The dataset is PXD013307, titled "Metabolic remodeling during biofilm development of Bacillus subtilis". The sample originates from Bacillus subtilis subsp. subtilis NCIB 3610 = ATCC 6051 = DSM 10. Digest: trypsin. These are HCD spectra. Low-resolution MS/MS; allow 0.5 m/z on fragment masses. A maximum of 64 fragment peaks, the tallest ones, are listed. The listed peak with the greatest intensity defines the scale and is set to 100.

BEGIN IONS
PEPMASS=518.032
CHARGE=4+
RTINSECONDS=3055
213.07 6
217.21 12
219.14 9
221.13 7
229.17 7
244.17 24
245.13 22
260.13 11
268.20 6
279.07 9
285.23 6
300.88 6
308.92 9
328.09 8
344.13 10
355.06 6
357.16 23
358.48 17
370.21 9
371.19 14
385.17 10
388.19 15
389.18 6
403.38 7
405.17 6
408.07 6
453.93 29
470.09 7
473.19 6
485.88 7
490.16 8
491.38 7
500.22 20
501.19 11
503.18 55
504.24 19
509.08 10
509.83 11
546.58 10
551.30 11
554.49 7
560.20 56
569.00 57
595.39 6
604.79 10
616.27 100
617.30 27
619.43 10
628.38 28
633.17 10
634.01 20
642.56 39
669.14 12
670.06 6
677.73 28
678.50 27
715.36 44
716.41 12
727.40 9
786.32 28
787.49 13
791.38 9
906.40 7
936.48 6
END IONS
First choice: KRPFVYDETFAVLDQLK
Estimated confidence: 99%
Next best: none found
PTMs: none
Matched intensity: 59%
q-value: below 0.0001
Peaks accounted for:
260.13: y2
285.23: b2
370.21: y3-H2O
371.19: y3-NH3
388.19: y3
453.93: b7++
503.18: y4
504.24: y4 isotope
560.20: b9-H2O++ or b9-NH3++
569.00: b9++
616.27: y5
617.30: y5 isotope
628.38: b5
642.56: b10++
677.73: b11++
715.36: y6
716.41: y6 isotope
727.40: b12++
786.32: y7
787.49: y7 isotope
791.38: b6
906.40: b7